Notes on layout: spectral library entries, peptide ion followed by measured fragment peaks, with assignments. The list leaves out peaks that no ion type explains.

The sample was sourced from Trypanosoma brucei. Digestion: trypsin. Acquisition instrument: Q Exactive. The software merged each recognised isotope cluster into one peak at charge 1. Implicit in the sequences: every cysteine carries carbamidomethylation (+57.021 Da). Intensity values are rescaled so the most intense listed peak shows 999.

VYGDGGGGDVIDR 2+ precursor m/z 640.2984
136.076 999 immonium Y
158.093 31 y1-NH3
175.119 326 y1
229.093 33 internal GGGG
235.144 322 a2
263.138 38 b2
581.760 25 y12-H2O^2
663.285 46 b8
731.376 36 y7
788.387 37 y8
845.415 229 y9
960.426 42 y10
1017.462 460 y11
Match confidence: 99%

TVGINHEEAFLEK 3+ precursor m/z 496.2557
102.056 68 immonium E
110.072 134 immonium H
120.081 218 immonium F
129.103 413 y1-H2O
130.087 142 y1-NH3
143.118 105 internal GI-CO
147.113 220 y1
171.113 47 internal GI
173.129 999 a2
201.124 131 b2
240.135 58 b3-H2O
252.110 48 internal NH
258.145 168 b3
276.154 83 y2
389.241 51 y3
422.215 30 internal GINH
607.349 39 y5
733.365 45 b7-H2O
736.390 58 y6
865.439 86 y7
1002.491 180 y8
1099.507 50 y9-NH3
1116.533 191 y9
1268.622 69 y11-H2O
1286.640 395 y11
1385.711 36 y12
Match confidence: 99%

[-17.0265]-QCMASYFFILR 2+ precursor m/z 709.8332
101.071 84 immonium Q
104.053 314 immonium M
120.081 771 immonium F
136.076 91 immonium Y
158.093 39 y1-NH3
175.120 375 y1
244.075 59 a2
272.071 812 b2
288.203 226 y2
311.140 41 internal YF
375.116 101 a3
401.287 199 y3
403.112 599 b3
458.207 37 internal YFF
474.147 202 b4
543.169 78 b5-H2O
548.359 193 y4
561.180 83 b5
695.427 438 y5
858.491 529 y6
945.520 999 y7
1016.554 490 y8
1147.588 98 y9
Match confidence: 99%

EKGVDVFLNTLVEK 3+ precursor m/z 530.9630
102.056 116 a1
120.081 999 immonium F
129.103 336 y1-H2O
130.087 145 y1-NH3
147.113 173 y1
187.145 288 internal TL-CO
197.129 38 internal TL-H2O
201.123 109 internal VE-CO
215.140 102 internal TL
216.098 53 internal NT
228.134 57 internal LN
229.119 58 internal VE
240.135 84 b2-H2O
258.146 83 b2
272.125 35 internal GVD
276.156 89 y2
311.172 48 internal LNT-H2O
329.181 72 internal LNT
375.226 89 y3
488.309 28 y4
511.252 72 b5-H2O
529.262 45 b5
589.357 83 y5
610.315 124 b6-H2O
628.334 120 b6
685.381 30 y6-H2O
686.371 56 y6-NH3
703.402 279 y6
757.382 54 b7-H2O
775.400 93 b7
816.478 169 y7
Match confidence: 99%

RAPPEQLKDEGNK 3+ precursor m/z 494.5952
101.072 191 immonium Q
102.056 78 immonium E
129.103 843 y1-H2O
130.087 215 y1-NH3
147.113 203 y1
163.103 58 b3^2
211.629 87 b4^2
228.146 221 b2
244.130 38 y2-NH3
318.177 68 y3
325.200 194 b3
447.222 105 y4
518.284 94 b9^2
523.298 54 a5
551.297 466 b5
562.248 227 y5
582.804 35 b10^2
662.334 22 b6-NH3
668.337 30 b12^2
679.353 409 b6
690.346 151 y6
764.445 136 a7
792.440 176 b7
803.432 127 y7
1481.774 999 parent
Match confidence: 99%